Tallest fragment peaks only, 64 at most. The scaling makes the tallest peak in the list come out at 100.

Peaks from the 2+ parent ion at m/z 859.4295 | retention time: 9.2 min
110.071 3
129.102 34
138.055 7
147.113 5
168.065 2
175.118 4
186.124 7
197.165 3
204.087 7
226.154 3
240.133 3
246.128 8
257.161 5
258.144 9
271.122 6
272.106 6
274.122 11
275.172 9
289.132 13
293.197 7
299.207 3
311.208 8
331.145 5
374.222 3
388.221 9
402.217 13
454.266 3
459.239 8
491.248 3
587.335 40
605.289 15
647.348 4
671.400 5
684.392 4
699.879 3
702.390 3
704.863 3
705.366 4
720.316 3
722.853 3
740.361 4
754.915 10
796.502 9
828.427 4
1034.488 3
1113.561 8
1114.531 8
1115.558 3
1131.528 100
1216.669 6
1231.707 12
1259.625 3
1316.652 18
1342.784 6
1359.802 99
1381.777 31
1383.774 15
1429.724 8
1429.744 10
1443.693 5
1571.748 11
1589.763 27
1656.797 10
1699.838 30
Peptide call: KC[+57.0215]IGKPGGSLDNSEQK
Confidence in the match: 99%
Next best: none found
Modified residues: carbamidomethylation on C2; Intensity explained: 54%; Bond coverage: 11 of 15; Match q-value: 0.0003; Neutral mass: 1716.844 Da
Fragment annotation:
110.071 3 none
129.102 34 y1-H2O
138.055 7 none
147.113 5 y1
168.065 2 none
175.118 4 none
186.124 7 GK internal
197.165 3 none
204.087 7 none
226.154 3 KP internal
240.133 3 none
246.128 8 C[+57.0215]I-CO internal
257.161 5 y2-H2O
258.144 9 y2-NH3
271.122 6 b2-H2O
272.106 6 b2-NH3
274.122 11 C[+57.0215]I internal
275.172 9 y2
289.132 13 b2
293.197 7 none
299.207 3 IGK internal
311.208 8 none
331.145 5 C[+57.0215]IG internal
374.222 3 a3
388.221 9 none
402.217 13 b3
454.266 3 none
459.239 8 b4
491.248 3 y4
587.335 40 b5
605.289 15 y5
647.348 4 none
671.400 5 none
684.392 4 b6
699.879 3 none
702.390 3 none
704.863 3 none
705.366 4 none
720.316 3 y6
722.853 3 none
740.361 4 none
754.915 10 none
796.502 9 none
828.427 4 none
1034.488 3 none
1113.561 8 b11
1114.531 8 none
1115.558 3 none
1131.528 100 y11
1216.669 6 none
1231.707 12 none
1259.625 3 y12
1316.652 18 y13
1342.784 6 none
1359.802 99 none
1381.777 31 none
1383.774 15 none
1429.724 8 y14
1429.744 10 none
1443.693 5 b14
1571.748 11 b15
1589.763 27 y15
1656.797 10 none
1699.838 30 none

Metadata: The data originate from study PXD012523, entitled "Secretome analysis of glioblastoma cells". Taxonomy: Homo sapiens. Sample details: strain: LN308 glioblastoma cell line; material: conditioned medium (secretome); medium: serum-free DMEM; extract: ethanol-precipitated proteins, tryptic digest. Digestion of the proteins employed trypsin. Measured on Q Exactive.